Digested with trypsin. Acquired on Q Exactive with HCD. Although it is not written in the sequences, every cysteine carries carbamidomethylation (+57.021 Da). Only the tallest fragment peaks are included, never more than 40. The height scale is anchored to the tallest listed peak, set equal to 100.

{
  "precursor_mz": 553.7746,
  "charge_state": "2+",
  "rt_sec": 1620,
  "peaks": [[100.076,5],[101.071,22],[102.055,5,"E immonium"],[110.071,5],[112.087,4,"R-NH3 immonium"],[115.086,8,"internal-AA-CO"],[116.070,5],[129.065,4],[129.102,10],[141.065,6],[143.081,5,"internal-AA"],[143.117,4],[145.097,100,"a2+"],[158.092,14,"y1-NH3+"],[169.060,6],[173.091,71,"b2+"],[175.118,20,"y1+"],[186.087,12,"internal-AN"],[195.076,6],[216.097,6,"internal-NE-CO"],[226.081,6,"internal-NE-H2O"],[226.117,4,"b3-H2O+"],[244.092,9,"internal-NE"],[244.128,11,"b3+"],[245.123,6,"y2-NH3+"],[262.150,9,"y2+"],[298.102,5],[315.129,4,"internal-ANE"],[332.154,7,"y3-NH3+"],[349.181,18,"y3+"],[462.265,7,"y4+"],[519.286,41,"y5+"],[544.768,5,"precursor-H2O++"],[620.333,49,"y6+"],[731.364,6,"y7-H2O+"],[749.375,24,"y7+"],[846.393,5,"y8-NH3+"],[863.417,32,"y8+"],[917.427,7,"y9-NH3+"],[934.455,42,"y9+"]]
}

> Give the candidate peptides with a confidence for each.
TAANETGLSSR (confidence 0.99)

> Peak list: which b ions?
b2 and b3.